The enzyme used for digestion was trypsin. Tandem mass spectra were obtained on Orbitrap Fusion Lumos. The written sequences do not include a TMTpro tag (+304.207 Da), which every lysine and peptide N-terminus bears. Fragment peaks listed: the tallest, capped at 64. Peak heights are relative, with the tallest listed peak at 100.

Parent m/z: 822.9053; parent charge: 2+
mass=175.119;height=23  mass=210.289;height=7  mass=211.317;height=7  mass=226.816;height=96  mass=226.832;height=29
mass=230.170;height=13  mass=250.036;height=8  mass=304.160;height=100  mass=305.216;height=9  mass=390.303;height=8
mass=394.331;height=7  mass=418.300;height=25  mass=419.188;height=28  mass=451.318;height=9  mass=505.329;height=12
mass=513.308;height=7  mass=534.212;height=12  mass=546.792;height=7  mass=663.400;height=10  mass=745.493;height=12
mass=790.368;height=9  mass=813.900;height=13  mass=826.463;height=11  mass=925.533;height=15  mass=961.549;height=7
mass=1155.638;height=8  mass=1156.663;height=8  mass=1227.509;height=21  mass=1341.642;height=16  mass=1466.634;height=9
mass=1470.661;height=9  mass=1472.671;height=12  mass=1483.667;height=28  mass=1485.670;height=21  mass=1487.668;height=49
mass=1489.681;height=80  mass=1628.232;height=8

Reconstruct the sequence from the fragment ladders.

The precursor ion (m/z 822.9053, charge 2+) has a neutral mass of 1643.796 Da.

y ions in order from the C-terminus, measured from water plus a proton (19.018):
y1 175.119: +156.101 = R
y2 304.160: +129.041 = E
y3 419.188: +115.028 = tentatively D
y4 534.212: +115.024 = D
y? 1227.509: +693.297 = a gap of unknown composition
Spacing between the final y ion and MH+: 417.29 = L/I with the terminal +304.21

With a proton (1.007) as the starting point, the b ladder from the N-terminus reads:
b1 418.300: +417.293 = L/I with the terminal +304.21
b2 505.329: +87.029 = S
b4 663.400: +158.071 = a gap (could be A + S, or G + T, in either order)
b5 826.463: +163.063 = Y
b6 925.533: +99.070 = V
b? 1341.642: +416.109 = a gap of unknown composition
Last b -> MH+ - H2O (whole peptide): 285.15 = a gap (could be E + R, or V + W, in either order)

Joining the ladders at b 925.533 and y 534.212: 186.07 = a gap (could be W, or A + D, or E + G, in either order)

That gives LS[gap 158.071]YV[gap 186.07]D[gap 115.028]ER; these steps do not settle the rest. Leu and Ile weigh the same, so both are written L.

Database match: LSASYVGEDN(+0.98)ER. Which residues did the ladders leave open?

The gap of 158.071 is AS, calculated 158.069.
The gap of 186.07 is GE, calculated 186.064.
The gap of 115.028 is N(+0.98), calculated 115.027.
Its calculated mass is 1643.796 Da, and the precursor gives 1643.796.

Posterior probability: 0.99
Annotated peaks:
175.119 y1
304.160 y2
305.216 cleaved tag
390.303 a1
418.300 b1
419.188 y3
505.329 b2
534.212 y4
663.400 b4
813.900 prec-H2O++
826.463 b5
925.533 b6
1227.509 y11
1341.642 b10